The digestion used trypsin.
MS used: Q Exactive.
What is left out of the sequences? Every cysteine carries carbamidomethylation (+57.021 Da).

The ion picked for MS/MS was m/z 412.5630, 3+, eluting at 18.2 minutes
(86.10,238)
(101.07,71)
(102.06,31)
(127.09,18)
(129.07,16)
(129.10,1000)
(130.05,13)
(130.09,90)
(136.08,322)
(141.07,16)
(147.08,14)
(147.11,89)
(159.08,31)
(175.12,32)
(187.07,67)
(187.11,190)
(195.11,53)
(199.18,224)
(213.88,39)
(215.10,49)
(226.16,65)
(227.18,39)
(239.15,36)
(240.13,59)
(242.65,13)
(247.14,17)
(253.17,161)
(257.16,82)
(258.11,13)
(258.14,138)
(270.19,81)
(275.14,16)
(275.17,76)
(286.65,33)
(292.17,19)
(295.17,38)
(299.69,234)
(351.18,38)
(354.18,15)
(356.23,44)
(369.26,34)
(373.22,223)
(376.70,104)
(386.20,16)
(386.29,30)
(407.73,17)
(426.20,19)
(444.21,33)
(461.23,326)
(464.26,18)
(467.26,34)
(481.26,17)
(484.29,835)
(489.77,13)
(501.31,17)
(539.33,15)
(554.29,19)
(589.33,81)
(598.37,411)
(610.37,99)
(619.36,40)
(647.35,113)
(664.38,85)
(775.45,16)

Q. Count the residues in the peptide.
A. 10 residues in total.

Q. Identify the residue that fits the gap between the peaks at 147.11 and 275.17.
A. The two peaks differ by 128.06; this matches glutamine (Q), residue mass 128.06.

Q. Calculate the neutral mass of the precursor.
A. That works out to 1234.667 Da: (m/z − 1.00728) × 3.

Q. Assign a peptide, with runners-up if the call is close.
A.
1) LRVDYKGEQK [99%]

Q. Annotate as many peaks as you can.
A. {"y1": 147.11, "y2": 275.17, "y4": 461.23, "y5": 589.33, "y5^2+": 295.17, "y6^2+": 376.70, "b2": 270.19, "b3": 369.26, "b4": 484.29, "b4^2+": 242.65, "b5": 647.35, "b6": 775.45, "b8^2+": 481.26, "y1-18": 129.10, "y1-17": 130.09, "y2-18": 257.16, "y2-17": 258.14, "y3-18": 386.20, "y4-17": 444.21, "y5-17^2+": 286.65, "b2-17": 253.17, "b2-17^2+": 127.09, "b4-17": 467.26, "b7-18^2+": 407.73, "a5": 619.36, "internal-GE-28": 159.08, "internal-GE": 187.07, "internal-VD-28": 187.11, "internal-VD": 215.10, "internal-YK": 292.17, "L/I immonium": 86.10, "Q immonium": 101.07, "E immonium": 102.06, "Y immonium": 136.08}